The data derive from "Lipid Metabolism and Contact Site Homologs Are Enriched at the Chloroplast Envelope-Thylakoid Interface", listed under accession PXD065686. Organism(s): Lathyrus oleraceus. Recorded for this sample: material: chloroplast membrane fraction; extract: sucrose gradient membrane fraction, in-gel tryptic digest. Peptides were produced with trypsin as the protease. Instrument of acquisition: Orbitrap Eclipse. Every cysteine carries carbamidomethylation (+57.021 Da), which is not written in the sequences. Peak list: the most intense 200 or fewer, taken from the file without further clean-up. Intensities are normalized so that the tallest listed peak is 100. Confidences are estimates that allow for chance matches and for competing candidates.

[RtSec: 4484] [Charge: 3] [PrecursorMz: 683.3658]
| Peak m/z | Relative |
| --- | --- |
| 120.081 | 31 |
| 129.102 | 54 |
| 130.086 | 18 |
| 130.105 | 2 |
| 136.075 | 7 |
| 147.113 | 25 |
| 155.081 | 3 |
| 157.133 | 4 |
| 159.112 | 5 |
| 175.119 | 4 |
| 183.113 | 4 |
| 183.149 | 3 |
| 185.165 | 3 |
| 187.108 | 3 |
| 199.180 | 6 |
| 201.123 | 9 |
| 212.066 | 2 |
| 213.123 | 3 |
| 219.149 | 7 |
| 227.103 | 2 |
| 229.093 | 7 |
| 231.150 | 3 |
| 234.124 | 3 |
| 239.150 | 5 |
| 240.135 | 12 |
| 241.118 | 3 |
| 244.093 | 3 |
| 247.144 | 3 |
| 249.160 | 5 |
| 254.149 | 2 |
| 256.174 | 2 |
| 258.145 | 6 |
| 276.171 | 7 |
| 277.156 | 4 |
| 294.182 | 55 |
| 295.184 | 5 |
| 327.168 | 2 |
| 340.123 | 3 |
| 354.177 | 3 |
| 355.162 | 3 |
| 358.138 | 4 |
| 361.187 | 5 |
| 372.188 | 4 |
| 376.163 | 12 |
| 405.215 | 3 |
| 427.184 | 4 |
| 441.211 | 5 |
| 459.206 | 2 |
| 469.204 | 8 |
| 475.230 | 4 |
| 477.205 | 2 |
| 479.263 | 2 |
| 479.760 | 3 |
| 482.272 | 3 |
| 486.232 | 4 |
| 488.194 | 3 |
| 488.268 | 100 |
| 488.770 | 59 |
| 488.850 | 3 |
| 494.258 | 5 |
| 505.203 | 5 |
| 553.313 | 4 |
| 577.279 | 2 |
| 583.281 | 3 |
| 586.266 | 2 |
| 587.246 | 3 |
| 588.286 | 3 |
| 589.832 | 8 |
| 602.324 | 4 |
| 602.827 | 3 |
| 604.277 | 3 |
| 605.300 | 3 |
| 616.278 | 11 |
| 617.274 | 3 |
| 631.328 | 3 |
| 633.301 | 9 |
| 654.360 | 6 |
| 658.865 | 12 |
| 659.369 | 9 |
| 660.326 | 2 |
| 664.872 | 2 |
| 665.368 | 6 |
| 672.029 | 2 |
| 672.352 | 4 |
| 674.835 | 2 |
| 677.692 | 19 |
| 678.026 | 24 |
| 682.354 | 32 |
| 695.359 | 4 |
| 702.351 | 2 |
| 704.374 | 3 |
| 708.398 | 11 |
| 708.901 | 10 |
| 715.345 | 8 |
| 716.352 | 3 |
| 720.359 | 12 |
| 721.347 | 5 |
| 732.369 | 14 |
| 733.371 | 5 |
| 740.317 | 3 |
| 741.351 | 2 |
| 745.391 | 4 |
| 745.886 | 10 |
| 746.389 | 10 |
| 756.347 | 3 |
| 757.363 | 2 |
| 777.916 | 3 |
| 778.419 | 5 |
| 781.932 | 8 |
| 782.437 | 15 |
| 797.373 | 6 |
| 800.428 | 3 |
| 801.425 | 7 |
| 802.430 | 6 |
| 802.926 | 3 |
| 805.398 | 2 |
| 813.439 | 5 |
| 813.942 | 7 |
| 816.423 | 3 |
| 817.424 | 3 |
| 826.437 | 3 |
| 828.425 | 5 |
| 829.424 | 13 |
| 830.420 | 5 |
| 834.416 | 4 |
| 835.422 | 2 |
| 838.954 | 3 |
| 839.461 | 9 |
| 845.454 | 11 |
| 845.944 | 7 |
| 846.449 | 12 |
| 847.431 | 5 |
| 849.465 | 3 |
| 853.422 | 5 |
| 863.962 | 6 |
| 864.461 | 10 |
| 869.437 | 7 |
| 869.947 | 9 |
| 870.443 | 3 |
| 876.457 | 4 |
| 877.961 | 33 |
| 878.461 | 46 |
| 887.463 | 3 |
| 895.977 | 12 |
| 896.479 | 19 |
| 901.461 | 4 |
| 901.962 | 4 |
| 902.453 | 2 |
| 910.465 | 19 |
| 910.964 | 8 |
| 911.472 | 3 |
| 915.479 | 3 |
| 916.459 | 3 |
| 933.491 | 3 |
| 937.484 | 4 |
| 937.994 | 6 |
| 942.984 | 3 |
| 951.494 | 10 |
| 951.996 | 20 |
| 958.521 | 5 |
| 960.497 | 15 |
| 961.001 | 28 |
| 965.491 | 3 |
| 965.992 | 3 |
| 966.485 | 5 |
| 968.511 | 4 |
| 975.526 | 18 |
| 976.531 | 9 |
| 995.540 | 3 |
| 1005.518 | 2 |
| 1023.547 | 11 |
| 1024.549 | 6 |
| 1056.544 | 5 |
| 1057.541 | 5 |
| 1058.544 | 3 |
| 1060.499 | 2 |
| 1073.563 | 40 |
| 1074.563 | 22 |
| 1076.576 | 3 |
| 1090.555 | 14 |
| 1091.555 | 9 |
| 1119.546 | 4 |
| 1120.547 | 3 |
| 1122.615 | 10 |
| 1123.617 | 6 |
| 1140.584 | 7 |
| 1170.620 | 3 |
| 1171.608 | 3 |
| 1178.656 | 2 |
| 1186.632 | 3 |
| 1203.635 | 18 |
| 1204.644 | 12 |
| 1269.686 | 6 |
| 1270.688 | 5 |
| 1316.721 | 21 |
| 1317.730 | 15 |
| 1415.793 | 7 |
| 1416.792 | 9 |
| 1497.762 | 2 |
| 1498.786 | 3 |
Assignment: KENNFVILDVRPEAEFK
Confidence in the match: 99%
Modifications: none
Formula: C93H146N24O28
Calculated mass: 2047.0738 Da
Intensity explained: 68%
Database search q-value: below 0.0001
Source protein: Rhodanese domain-containing protein (KIW84_052314, A0A9D4WPK6)
Position in protein: 99-115
Species: Pisum sativum
Stretches of unproven order: P12-E13
Peak identities: 488.268 = y8^2, 488.770 = y8^2 isotope, 294.182 = y2, 129.102 = y1-H2O, 878.461 = b15^2 isotope, 1073.563 = b9, 877.961 = b15^2, 120.081 = imm. F, 961.001 = y16^2 isotope, 147.113 = y1, 678.026 = precursor-NH3^3 isotope, 1074.563 = b9 isotope, 1316.721 = y11, 951.996 = b16^2 isotope, 896.479 = y15^2 isotope, 677.692 = precursor-NH3^3, 1203.635 = y10, 130.086 = y1-NH3, 975.526 = y8, 960.497 = y16^2, 1317.730 = y11 isotope, 1090.555 = y9, 732.369 = b6, 376.163 = int. NNF, 720.359 = y6, 240.135 = b2-H2O, 658.865 = y11^2, 1204.644 = y10 isotope, 895.977 = y15^2, 845.454 = b7, 708.398 = y12^2, 616.278 = b5-NH3, 951.494 = b16^2, 708.901 = y12^2 isotope, 976.531 = y8 isotope, 1091.555 = y9 isotope, 869.947 = b15-NH3^2 isotope, 633.301 = b5, 659.369 = y11^2 isotope, 1416.792 = y12 isotope, 469.204 = b4-NH3, 781.932 = y13^2, 715.345 = b6-NH3, 276.171 = y2-H2O, 869.437 = b15-NH3^2, 219.149 = int. FV-CO, 229.093 = int. NN, 1415.793 = y12, 813.942 = b14^2 isotope, 1024.549 = precursor^2, 258.145 = b2, 295.184 = y2 isotope, 1057.541 = b9-NH3 isotope, 361.187 = int. NFV, 813.439 = b14^2, 494.258 = y4, 778.419 = b13^2 isotope, 1056.544 = b9-NH3, 505.203 = int. ENNF, 733.371 = b6 isotope, 828.425 = b7-NH3, 372.188 = b3, 358.138 = int. ENN, 876.457 = y7, 475.230 = int. NNFV, 486.232 = b4, 277.156 = y2-NH3, 602.324 = y10^2, 427.184 = int. PEAE, 838.954 = y14^2, 354.177 = b3-H2O, 605.300 = y5-H2O, 777.916 = b13^2, 887.463 = y15-NH3^2, 870.443 = b15-NH3^2 2nd isotope, 244.093 = int. EN, 942.984 = b16-NH3^2, 482.272 = int. VRPE, 704.374 = a6, 355.162 = b3-NH3, 340.123 = int. ENN-H2O, 405.215 = y3-H2O, 1058.544 = b9-NH3 2nd isotope, 602.827 = y10^2 isotope, 479.760 = y8-NH3^2, 716.352 = b6-NH3 isotope, 247.144 = int. FV, 241.118 = b2-NH3, 227.103 = int. PE, 130.105 = y1-H2O isotope, 702.351 = y6-H2O, 664.872 = b11^2, 479.263 = y8-H2O^2